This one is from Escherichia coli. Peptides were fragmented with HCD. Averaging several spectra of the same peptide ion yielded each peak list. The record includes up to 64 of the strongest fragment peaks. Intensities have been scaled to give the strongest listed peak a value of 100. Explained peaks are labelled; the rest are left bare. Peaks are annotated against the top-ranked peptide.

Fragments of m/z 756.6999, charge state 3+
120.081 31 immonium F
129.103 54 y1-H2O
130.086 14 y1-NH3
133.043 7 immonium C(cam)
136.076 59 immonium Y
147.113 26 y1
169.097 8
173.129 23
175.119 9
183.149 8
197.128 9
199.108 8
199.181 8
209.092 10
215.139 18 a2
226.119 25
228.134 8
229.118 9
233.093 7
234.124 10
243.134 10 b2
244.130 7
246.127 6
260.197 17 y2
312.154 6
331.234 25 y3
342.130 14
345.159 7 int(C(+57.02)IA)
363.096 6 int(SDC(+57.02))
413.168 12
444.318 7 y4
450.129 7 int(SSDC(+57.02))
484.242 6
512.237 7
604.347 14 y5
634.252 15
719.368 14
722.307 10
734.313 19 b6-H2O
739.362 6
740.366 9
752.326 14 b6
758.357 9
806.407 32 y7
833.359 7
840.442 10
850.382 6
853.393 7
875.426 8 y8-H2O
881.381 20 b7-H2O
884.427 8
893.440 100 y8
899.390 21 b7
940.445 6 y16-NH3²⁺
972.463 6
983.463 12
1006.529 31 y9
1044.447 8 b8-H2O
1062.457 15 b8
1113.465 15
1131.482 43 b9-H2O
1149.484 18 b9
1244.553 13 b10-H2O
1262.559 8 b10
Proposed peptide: ELEQHDFYSLISSDC(+57.02)IALK (0.99)
Modified residues: carbamidomethylation on C15; Cleavages seen: 13 of 18